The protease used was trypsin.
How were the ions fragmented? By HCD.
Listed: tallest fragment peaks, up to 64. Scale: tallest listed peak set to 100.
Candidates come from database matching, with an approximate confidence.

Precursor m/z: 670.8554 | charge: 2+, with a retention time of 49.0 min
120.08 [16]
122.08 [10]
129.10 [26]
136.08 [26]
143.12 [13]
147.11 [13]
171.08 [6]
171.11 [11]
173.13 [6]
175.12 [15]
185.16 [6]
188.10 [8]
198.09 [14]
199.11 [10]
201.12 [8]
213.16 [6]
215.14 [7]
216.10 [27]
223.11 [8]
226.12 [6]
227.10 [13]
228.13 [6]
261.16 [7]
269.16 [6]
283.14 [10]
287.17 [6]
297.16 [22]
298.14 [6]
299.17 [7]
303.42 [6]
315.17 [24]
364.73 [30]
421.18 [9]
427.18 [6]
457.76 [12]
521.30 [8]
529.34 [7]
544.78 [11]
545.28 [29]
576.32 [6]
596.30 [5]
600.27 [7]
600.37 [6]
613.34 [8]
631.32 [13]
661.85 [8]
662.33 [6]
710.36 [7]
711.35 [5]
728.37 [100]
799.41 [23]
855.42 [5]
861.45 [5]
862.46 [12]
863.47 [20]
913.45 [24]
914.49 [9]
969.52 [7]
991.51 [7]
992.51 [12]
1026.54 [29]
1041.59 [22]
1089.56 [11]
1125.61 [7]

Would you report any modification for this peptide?
Yes, it carries carbamidomethylation on C10.

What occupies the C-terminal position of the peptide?
The residue is lysine (K).

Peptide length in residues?
Number of residues: 12.

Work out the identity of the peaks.
y1 = 147.11, y2 = 261.16, y3 = 421.18, y5 = 631.32, y6 = 728.37, y7 = 799.41, y8 = 913.45, y9 = 1026.54, y10 = 1125.61, b2 = 216.10, b3 = 315.17, y1-H2O = 129.10, y6-NH3 = 711.35, b2-H2O = 198.09, b3-H2O = 297.16, b3-NH3 = 298.14, b6-NH3 = 596.30, a2 = 188.10, a3 = 287.17, parent-H2O++ = 661.85, parent-NH3++ = 662.33, internal TV-CO = 173.13, internal VL-CO = 185.16, internal TV = 201.12, internal VL = 213.16, internal LN = 228.13, internal LNA = 299.17

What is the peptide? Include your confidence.
NTVLNAPPLC(cam)NK 99%

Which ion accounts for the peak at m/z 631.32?
The ion observed at m/z 631.32 is y5. It represents the last 5 residues (PLCNK), charge 1+.

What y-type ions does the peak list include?
y1, y2, y3, y5, y6, y7, y8, y9 and y10.

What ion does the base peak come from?
The signal at m/z 728.37 is annotated y6: the last 6 residues (PPLCNK), charge 1+.